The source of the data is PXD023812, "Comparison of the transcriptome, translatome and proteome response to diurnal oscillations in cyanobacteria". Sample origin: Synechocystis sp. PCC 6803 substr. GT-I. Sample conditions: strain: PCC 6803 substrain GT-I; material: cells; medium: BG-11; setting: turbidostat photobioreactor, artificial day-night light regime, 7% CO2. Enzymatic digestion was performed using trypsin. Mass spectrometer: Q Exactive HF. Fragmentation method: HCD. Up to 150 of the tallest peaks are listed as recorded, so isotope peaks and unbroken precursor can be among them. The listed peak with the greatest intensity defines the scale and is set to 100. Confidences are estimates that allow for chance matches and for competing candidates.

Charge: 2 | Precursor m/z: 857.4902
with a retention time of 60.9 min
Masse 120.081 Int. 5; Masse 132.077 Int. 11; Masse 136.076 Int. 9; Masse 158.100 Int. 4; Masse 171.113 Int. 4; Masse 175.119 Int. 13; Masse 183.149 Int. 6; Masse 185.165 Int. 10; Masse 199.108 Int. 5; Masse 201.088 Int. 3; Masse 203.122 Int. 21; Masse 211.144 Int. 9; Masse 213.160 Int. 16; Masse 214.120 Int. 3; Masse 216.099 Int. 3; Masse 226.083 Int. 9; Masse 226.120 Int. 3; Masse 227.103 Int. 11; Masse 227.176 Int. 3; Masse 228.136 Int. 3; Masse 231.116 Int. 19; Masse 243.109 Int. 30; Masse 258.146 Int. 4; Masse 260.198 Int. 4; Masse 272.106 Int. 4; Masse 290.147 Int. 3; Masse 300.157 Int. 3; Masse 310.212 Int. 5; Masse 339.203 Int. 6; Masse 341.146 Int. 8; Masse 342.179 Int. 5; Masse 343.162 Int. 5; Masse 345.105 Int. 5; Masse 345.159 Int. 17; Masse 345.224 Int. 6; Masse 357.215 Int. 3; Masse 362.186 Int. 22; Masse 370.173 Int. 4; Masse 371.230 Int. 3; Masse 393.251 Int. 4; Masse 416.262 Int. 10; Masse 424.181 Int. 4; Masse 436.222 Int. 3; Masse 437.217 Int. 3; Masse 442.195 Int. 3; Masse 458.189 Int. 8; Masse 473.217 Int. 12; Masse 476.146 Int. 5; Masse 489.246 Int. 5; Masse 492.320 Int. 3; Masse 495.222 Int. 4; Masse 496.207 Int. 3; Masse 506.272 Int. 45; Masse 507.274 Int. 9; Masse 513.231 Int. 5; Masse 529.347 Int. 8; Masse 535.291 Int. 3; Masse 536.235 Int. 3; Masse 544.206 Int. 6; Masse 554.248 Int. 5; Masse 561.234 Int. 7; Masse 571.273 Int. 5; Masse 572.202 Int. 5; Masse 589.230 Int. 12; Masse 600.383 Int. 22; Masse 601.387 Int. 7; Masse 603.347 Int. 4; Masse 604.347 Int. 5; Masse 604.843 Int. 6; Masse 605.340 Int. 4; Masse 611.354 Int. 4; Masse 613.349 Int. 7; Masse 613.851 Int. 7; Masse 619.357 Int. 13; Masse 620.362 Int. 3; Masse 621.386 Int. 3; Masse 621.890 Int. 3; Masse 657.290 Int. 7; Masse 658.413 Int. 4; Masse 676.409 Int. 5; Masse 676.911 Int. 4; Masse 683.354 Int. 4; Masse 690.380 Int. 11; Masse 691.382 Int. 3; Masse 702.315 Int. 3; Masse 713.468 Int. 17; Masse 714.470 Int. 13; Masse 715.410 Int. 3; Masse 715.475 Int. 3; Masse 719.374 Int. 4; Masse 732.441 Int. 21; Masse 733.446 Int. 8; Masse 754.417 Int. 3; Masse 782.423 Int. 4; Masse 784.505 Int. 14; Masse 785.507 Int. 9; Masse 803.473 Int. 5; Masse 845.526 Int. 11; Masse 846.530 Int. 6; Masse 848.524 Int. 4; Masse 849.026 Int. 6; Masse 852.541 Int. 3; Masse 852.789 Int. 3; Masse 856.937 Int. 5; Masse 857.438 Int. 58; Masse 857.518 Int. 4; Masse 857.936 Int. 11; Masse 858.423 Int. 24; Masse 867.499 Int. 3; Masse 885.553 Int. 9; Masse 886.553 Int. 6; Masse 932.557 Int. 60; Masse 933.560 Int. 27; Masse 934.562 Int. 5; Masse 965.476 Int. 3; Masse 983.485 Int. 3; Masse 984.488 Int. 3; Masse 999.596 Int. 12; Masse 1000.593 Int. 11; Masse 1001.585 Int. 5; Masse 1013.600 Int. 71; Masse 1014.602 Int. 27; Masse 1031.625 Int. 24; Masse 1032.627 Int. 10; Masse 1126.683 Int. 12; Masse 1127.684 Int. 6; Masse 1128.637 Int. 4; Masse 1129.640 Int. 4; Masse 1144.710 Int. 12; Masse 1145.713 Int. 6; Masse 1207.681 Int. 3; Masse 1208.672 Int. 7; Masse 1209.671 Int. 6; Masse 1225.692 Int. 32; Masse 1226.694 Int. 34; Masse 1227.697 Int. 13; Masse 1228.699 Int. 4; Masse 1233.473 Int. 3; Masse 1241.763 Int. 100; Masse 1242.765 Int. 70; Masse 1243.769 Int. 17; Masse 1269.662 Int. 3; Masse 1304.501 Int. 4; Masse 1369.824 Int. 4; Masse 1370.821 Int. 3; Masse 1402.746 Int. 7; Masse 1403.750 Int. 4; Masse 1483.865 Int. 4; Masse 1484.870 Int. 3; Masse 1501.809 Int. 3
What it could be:
1. MVNQPLVSIIIPAYR | 0.99
Calculated monoisotopic mass: 1712.9647 Da | Matched intensity: 45% | Backbone bonds with an ion: 11 of 14 | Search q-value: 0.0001 | Order not fixed by the main ion series: M1-V2, P12-Y14
Fragment annotation:
1241.76  y11
1242.77  y11 13C
932.56  y8
506.27  y4
243.11  internal-NQ
933.56  y8 13C
1031.63  y9
203.12  a2
732.44  y6
231.12  b2
1243.77  y11 13C2
345.16  b3
213.16  internal-LV
175.12  y1
619.36  y5
473.22  b4
1144.71  y10
845.53  y7
185.17  internal-LV-CO
1032.63  y9 13C
507.27  y4 13C
211.14  internal-PL
136.08  imm. Y
733.45  y6 13C
1145.71  y10 13C
183.15  internal-PL-CO
339.20  internal-QPL
846.53  y7 13C
934.56  y8 13C2
342.18  internal-VNQ
676.41  y12-H2O^2
310.21  internal-PLV
489.25  y4-NH3
782.42  b7
676.91  y12-H2O^2 13C
683.35  b6
1369.82  y12
1483.87  y13
620.36  y5 13C
1484.87  y13 13C
1370.82  y12 13C
621.39  y11^2
227.18  internal-II
214.12  internal-VN
715.41  y6-NH3
621.89  y11^2 13C
226.12  internal-QP